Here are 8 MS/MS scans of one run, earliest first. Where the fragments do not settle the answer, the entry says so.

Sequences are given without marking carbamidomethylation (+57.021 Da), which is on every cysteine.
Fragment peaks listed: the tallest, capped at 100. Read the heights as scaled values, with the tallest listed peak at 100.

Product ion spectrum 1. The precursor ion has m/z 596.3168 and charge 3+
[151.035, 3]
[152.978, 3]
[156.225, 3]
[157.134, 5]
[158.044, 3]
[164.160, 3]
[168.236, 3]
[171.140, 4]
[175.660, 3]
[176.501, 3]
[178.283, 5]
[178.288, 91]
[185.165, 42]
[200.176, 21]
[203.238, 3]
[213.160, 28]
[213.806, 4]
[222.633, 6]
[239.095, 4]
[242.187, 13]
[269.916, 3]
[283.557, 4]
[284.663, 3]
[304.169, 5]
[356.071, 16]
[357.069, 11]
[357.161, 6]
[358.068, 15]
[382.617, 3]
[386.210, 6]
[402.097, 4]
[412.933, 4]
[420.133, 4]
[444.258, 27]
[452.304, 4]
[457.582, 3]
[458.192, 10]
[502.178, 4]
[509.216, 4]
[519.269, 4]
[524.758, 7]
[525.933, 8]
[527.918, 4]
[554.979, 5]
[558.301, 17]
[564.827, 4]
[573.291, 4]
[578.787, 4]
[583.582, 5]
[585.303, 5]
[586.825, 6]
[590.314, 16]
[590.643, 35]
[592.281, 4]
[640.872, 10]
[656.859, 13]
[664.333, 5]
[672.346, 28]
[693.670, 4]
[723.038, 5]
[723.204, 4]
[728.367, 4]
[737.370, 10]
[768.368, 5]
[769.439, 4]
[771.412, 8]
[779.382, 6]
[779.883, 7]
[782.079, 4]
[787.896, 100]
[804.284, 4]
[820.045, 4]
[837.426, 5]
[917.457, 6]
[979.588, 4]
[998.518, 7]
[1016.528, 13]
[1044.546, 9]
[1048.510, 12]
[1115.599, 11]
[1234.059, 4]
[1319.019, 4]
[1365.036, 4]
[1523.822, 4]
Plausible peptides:
1. IVTEGDKSSVVNNPTGR(+14.02) 85%
Backbone bonds with an ion: 10 of 16
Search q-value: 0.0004
Residues the ladder does not order: E4-D6, P14-R17
Explained peaks: 444.258 -> y4 | 222.633 -> y4++ | 558.301 -> y5 | 672.346 -> y6 | 771.412 -> y7 | 386.210 -> y7++ | 1044.546 -> y10 | 586.825 -> y11++ | 737.370 -> y14++ | 787.896 -> y15++ | 837.426 -> y16++ | 213.160 -> b2 | 917.457 -> b9 | 1016.528 -> b10 | 1115.599 -> b11 | 664.333 -> y13-NH3++ | 728.367 -> y14-H2O++ | 779.382 -> y15-NH3++ | 998.518 -> b10-H2O | 185.165 -> a2 | 590.314 -> prec-H2O+++ | 590.643 -> prec-NH3+++ | 779.883 -> y15-NH3++ isotope

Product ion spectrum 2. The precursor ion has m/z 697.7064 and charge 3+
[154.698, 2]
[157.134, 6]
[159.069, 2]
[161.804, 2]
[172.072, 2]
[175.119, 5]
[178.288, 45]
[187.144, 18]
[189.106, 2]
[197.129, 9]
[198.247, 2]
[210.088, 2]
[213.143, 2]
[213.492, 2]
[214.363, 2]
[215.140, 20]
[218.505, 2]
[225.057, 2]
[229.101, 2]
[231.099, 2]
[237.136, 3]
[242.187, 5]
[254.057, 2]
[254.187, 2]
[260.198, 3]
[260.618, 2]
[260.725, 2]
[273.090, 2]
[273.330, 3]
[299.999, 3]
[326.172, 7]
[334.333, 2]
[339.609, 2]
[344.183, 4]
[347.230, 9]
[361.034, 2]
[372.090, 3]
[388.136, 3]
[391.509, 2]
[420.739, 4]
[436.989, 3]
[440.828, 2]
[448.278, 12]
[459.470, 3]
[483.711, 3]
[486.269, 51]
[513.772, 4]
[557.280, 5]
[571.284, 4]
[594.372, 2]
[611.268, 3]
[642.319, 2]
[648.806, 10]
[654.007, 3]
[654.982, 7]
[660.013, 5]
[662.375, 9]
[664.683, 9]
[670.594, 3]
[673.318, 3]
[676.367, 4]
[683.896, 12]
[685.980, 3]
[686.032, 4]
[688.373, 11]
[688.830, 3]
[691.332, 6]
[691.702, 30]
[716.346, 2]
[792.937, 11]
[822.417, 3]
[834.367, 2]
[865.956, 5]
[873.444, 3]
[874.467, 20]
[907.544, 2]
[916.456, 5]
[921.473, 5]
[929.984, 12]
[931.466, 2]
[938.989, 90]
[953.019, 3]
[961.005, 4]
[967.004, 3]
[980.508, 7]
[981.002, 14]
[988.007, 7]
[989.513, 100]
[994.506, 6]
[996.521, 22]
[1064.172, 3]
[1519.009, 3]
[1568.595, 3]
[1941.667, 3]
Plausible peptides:
1. ITEYEKD(-18.01)ANGELVAKTSLK 15%
2. ITEYE(-18.01)KDANGELVAKTSLK 10%
3. ITEYEKDANGE(-18.01)LVAKTSLK 10%
Too few site-determining ions to place the modification firmly.
Explained peaks, assuming the first: 260.198 -> y2 | 347.230 -> y3 | 448.278 -> y4 | 792.937 -> y15++ | 874.467 -> y16++ | 938.989 -> y17++ | 989.513 -> y18++ | 660.013 -> y18+++ | 215.140 -> b2 | 344.183 -> b3 | 673.318 -> b12++ | 822.417 -> b15++ | 916.456 -> b17++ | 242.187 -> y2-H2O | 865.956 -> y16-NH3++ | 929.984 -> y17-H2O++ | 980.508 -> y18-H2O++ | 981.002 -> y18-NH3++ | 197.129 -> b2-H2O | 326.172 -> b3-H2O | 187.144 -> a2 | 691.702 -> prec-H2O+++ | 172.072 -> NG internal | 231.099 -> TE internal

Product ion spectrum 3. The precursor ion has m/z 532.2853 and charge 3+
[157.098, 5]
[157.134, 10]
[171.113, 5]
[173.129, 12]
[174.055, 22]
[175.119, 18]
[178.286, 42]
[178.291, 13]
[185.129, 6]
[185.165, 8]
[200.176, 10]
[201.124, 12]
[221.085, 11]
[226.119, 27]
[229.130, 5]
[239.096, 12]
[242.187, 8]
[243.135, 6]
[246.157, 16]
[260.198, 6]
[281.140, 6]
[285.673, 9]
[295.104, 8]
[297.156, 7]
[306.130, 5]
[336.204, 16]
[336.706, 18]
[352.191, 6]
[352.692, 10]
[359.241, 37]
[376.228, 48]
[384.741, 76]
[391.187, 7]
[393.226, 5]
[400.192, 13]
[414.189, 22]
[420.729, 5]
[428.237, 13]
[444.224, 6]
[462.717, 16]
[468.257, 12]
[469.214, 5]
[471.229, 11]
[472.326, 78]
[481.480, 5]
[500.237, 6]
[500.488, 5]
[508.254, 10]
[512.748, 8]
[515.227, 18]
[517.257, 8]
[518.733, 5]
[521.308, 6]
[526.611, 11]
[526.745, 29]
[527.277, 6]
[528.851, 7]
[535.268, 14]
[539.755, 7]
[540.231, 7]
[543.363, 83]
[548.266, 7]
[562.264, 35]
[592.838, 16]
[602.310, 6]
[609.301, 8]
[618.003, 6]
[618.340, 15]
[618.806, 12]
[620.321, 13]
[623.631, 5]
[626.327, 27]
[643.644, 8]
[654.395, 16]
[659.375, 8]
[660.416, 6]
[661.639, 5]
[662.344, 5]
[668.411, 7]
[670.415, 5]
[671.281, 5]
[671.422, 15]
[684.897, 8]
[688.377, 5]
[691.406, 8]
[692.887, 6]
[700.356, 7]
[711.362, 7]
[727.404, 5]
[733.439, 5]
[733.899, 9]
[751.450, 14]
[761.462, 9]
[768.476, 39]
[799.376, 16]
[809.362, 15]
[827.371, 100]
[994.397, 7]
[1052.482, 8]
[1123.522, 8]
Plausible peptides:
1. GVVHDTW(+31.99)PQALIAR 90%
Backbone bonds with an ion: 11 of 13
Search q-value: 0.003
Residues the ladder does not order: G1-V2, V3-H4
Explained peaks: 175.119 -> y1 | 246.157 -> y2 | 359.241 -> y3 | 472.326 -> y4 | 543.363 -> y5 | 671.422 -> y6 | 768.476 -> y7 | 384.741 -> y7++ | 157.098 -> b2 | 393.226 -> b4 | 508.254 -> b5 | 609.301 -> b6 | 827.371 -> b7 | 414.189 -> b7++ | 462.717 -> b8++ | 1052.482 -> b9 | 526.745 -> b9++ | 1123.522 -> b10 | 562.264 -> b10++ | 618.806 -> b11++ | 229.130 -> y2-NH3 | 654.395 -> y6-NH3 | 751.450 -> y7-NH3 | 376.228 -> y7-NH3++ | 711.362 -> y12-NH3++ | 809.362 -> b7-H2O | 799.376 -> a7 | 526.611 -> prec-NH3+++ | 157.134 -> AL-CO internal | 185.129 -> AL internal | 226.119 -> PQ internal | 297.156 -> PQA internal | 336.204 -> VVH internal | 515.227 -> W(+31.99)PQA internal

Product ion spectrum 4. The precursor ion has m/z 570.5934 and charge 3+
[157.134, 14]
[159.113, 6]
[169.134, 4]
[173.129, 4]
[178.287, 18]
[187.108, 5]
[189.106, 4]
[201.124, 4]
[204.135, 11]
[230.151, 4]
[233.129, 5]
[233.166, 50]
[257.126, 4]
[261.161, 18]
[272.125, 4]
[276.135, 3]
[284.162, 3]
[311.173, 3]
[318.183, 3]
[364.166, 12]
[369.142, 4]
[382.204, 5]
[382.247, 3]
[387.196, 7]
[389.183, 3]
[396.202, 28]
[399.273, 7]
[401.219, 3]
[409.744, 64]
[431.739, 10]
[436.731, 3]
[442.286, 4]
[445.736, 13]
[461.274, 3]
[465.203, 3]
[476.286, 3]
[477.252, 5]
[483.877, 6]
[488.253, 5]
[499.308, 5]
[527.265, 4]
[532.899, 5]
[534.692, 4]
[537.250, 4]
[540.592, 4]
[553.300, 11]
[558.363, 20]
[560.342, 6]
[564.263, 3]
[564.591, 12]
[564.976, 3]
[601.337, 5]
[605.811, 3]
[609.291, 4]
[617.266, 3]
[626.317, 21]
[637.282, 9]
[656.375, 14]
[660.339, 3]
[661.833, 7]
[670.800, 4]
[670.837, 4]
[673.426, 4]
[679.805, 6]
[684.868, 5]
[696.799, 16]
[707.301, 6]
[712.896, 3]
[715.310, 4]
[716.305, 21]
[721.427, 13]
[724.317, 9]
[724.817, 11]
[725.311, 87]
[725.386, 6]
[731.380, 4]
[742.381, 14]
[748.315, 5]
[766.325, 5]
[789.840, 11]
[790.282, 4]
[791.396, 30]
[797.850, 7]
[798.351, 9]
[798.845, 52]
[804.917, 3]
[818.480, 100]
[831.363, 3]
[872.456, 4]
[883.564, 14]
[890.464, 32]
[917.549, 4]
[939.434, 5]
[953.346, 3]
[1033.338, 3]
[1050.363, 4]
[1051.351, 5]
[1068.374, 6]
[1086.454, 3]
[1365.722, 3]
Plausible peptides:
1. IFGPVKDYECLCGK, carrying an aluminium ion in place of three protons (+23.958 Da) at an undetermined site 90%
Explained peaks: 204.135 -> y2 | 364.166 -> y3 | 477.252 -> y4 | 637.282 -> y5 | 766.325 -> y6 | 465.203 -> y7++ | 1068.374 -> y8 | 534.692 -> y8++ | 696.799 -> y11++ | 725.311 -> y12++ | 483.877 -> y12+++ | 798.845 -> y13++ | 532.899 -> y13+++ | 261.161 -> b2 | 318.183 -> b3 | 537.250 -> b9++ | 617.266 -> b10++ | 187.108 -> y2-NH3 | 748.315 -> y6-H2O | 1050.363 -> y8-H2O | 1051.351 -> y8-NH3 | 716.305 -> y12-H2O++ | 789.840 -> y13-H2O++ | 233.166 -> a2 | 564.591 -> prec-H2O+++ | 382.247 -> GPVK internal | 401.219 -> FGPV internal

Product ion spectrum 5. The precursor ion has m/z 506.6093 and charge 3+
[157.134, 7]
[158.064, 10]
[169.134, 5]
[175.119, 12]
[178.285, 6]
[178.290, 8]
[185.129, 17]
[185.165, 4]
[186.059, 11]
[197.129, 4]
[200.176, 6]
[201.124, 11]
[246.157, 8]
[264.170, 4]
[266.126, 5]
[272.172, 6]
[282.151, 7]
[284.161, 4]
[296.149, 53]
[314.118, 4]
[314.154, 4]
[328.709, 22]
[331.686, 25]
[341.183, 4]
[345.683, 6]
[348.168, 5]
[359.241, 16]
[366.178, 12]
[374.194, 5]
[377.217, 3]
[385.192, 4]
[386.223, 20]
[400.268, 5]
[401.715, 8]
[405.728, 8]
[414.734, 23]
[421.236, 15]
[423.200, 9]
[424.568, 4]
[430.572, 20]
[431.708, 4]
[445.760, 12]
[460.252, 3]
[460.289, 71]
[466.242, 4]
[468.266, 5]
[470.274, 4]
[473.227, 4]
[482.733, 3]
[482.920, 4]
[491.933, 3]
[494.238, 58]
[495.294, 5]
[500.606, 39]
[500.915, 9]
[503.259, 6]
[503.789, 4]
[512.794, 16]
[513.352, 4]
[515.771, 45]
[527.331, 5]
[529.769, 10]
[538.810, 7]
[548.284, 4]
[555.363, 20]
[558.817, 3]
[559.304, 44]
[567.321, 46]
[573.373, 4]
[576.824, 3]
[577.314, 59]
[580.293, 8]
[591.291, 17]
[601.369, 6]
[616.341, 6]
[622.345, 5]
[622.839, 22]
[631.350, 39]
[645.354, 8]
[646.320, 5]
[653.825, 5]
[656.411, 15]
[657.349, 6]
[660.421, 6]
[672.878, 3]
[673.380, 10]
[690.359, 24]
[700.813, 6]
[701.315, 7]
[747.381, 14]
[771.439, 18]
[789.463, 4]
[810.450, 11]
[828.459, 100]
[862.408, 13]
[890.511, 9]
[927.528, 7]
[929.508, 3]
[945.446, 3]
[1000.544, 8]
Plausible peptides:
1. DIHGAPVGDT(-18.01)LTLAR 90%
Backbone bonds with an ion: 14 of 14
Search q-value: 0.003
Residues the ladder does not order: none
Explained peaks: 175.119 -> y1 | 246.157 -> y2 | 359.241 -> y3 | 460.289 -> y4 | 573.373 -> y5 | 656.411 -> y6 | 328.709 -> y6++ | 771.439 -> y7 | 386.223 -> y7++ | 828.459 -> y8 | 414.734 -> y8++ | 927.528 -> y9 | 512.794 -> y10++ | 576.824 -> y12++ | 645.354 -> y13++ | 430.572 -> y13+++ | 468.266 -> y14+++ | 366.178 -> b3 | 423.200 -> b4 | 494.238 -> b5 | 591.291 -> b6 | 296.149 -> b6++ | 690.359 -> b7 | 345.683 -> b7++ | 747.381 -> b8 | 374.194 -> b8++ | 862.408 -> b9 | 431.708 -> b9++ | 945.446 -> b10 | 473.227 -> b10++ | 529.769 -> b11++ | 580.293 -> b12++ | 555.363 -> y5-H2O | 377.217 -> y7-H2O++ | 810.450 -> y8-H2O | 405.728 -> y8-H2O++ | 503.789 -> y10-H2O++ | 348.168 -> b3-H2O | 201.124 -> a2 | 466.242 -> a5 | 500.606 -> prec-H2O+++ | 157.134 -> LA-CO internal | 169.134 -> PV-CO internal | 185.129 -> LA internal | 197.129 -> PV internal | 266.126 -> HGA internal

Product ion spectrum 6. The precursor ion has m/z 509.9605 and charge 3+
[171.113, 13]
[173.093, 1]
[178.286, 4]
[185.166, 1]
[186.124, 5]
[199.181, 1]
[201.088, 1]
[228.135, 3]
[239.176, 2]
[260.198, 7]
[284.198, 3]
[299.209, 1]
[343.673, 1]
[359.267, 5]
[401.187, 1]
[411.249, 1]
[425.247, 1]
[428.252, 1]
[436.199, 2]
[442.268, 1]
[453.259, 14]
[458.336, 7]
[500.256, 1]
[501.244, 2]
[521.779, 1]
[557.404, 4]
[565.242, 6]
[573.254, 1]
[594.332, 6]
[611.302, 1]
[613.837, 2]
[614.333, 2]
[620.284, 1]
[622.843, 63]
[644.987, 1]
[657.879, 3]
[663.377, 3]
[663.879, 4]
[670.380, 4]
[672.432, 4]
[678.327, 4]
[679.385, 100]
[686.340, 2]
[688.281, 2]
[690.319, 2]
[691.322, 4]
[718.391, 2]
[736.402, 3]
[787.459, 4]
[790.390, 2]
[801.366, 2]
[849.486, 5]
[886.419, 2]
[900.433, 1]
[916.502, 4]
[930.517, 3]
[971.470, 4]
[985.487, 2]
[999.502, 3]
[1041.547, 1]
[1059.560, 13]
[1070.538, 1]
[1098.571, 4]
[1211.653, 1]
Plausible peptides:
1. GLIGKE(+14.02)EDDVVVIK 45%
2. GLIGKEE(+14.02)DDVVVIK 40%
Too few site-determining ions to place the modification firmly.
Explained peaks, assuming the first: 260.198 -> y2 | 359.267 -> y3 | 458.336 -> y4 | 557.404 -> y5 | 672.432 -> y6 | 787.459 -> y7 | 916.502 -> y8 | 1059.560 -> y9 | 594.332 -> y10++ | 622.843 -> y11++ | 679.385 -> y12++ | 453.259 -> y12+++ | 171.113 -> b2 | 284.198 -> b3 | 971.470 -> b9 | 1070.538 -> b10 | 1041.547 -> y9-H2O | 613.837 -> y11-H2O++ | 614.333 -> y11-NH3++ | 670.380 -> y12-H2O++ | 186.124 -> GK internal | 299.209 -> IGK internal | 442.268 -> IGKE(+14.02) internal

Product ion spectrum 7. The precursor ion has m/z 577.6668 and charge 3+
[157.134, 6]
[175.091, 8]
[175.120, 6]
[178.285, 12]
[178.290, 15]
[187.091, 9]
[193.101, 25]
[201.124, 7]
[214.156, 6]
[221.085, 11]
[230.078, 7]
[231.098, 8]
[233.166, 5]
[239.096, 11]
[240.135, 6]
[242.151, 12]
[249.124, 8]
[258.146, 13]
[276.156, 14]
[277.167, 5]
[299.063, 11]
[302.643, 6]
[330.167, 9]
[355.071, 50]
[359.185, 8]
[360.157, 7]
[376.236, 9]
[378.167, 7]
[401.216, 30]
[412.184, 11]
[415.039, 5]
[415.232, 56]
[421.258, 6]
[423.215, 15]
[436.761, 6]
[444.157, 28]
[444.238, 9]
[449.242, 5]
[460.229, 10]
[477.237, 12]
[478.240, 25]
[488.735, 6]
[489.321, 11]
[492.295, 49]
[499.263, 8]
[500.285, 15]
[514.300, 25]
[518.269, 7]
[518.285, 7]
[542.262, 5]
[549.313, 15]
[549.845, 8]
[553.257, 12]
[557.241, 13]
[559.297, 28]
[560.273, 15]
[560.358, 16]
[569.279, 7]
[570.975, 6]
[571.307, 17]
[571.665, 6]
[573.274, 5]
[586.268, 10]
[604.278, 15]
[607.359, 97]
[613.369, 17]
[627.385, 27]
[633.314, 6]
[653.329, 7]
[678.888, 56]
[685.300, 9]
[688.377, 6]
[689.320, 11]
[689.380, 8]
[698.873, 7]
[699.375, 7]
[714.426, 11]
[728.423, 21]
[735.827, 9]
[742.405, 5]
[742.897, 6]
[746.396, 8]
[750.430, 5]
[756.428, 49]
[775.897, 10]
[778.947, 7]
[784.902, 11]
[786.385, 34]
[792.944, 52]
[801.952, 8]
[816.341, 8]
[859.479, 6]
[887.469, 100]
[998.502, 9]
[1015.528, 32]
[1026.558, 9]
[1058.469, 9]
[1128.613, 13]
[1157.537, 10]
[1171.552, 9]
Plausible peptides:
1. RRPYSVILLDE(+14.02)VEK 90%
Backbone bonds with an ion: 7 of 13
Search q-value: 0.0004
Residues the ladder does not order: R1-I7
Explained peaks: 276.156 -> y2 | 518.285 -> y4 | 633.314 -> y5 | 746.396 -> y6 | 859.479 -> y7 | 436.761 -> b7++ | 549.845 -> b9++ | 607.359 -> b10++ | 678.888 -> b11++ | 728.423 -> b12++ | 792.944 -> b13++ | 258.146 -> y2-H2O | 778.947 -> y13-H2O++ | 742.405 -> b6-NH3 | 571.665 -> prec-H2O+++

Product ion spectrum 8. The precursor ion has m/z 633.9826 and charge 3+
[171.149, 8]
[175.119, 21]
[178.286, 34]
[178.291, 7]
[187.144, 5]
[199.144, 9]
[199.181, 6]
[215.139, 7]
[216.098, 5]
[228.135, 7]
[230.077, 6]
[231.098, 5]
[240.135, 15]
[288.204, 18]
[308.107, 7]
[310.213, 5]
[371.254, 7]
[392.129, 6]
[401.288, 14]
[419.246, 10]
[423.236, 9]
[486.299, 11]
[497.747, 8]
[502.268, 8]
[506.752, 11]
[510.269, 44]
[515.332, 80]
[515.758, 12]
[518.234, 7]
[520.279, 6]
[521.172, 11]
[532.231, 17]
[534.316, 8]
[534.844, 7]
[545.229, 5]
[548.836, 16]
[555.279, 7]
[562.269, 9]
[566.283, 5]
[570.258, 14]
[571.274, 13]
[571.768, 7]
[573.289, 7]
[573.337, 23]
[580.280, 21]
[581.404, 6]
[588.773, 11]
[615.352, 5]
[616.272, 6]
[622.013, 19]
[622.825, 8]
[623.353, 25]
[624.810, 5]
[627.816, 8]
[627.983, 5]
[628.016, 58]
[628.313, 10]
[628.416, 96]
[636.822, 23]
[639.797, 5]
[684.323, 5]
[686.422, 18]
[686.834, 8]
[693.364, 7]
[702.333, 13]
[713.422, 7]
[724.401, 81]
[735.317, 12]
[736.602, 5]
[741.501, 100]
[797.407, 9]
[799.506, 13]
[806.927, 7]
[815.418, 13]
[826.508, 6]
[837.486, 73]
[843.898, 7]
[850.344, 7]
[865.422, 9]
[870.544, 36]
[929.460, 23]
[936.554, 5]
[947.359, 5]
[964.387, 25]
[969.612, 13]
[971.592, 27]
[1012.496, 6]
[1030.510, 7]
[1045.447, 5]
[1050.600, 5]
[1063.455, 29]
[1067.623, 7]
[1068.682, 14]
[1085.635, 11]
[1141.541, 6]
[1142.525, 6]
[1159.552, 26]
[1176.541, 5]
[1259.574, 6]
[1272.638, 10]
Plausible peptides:
1. FCGAEGLN(+0.98)NVITLSTFR 95%
Backbone bonds with an ion: 10 of 16
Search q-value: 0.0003
Residues the ladder does not order: F1-C2, G3-L7, T15-F16
Explained peaks: 175.119 -> y1 | 423.236 -> y3 | 510.269 -> y4 | 623.353 -> y5 | 724.401 -> y6 | 837.486 -> y7 | 419.246 -> y7++ | 936.554 -> y8 | 1050.600 -> y9 | 308.107 -> b2 | 735.317 -> b7 | 850.344 -> b8 | 964.387 -> b9 | 1063.455 -> b10 | 1176.541 -> b11 | 947.359 -> b9-NH3 | 1045.447 -> b10-H2O | 1259.574 -> b12-H2O | 627.983 -> prec-H2O+++ | 628.313 -> prec-NH3+++

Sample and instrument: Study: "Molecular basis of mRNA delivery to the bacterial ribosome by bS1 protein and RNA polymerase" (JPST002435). The sample originates from Escherichia coli. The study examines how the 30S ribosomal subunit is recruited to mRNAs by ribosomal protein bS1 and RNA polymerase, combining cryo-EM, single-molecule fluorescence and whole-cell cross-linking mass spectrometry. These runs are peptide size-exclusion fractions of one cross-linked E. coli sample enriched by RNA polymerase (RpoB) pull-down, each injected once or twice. Whole-cell cross-linking of E. coli, RpoB pull-down, digestion, peptide size-exclusion chromatography fractionation; LC-MS/MS on Orbitrap Fusion Lumos. The protease used was trypsin. Fragmentation by HCD; spectra measured on Orbitrap Fusion Lumos.